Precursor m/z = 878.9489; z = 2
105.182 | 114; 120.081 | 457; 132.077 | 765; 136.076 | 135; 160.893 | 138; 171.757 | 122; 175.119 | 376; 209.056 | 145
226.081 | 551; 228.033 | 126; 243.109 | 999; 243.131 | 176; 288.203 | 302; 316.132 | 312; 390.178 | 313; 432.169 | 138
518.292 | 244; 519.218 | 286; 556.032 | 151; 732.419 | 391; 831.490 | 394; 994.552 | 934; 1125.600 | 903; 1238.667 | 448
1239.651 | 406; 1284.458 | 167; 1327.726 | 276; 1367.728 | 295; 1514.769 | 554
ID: NQFELMYVTLTELR [confident, 99%]
Modified residues: none; Precursor error: -1.9 ppm; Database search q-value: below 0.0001
Annotated peaks: 175.12: y1; 288.20: y2; 518.29: y4; 732.42: y6; 831.49: y7; 994.55: y8; 1125.60: y9; 1238.67: y10; 1367.73: y11; 1514.77: y12; 243.11: b2; 390.18: b3; 519.22: b4; 226.08: b2-NH3; 120.08: F immonium; 136.08: Y immonium

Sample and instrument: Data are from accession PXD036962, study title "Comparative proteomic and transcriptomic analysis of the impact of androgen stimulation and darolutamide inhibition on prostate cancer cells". Origin (species): Homo sapiens. Sample conditions: strain: VCaP; material: prostate cancer cell line. Digestion of the proteins employed trypsin. The mass spectrometer used was Q Exactive Plus, with HCD as the fragmentation method.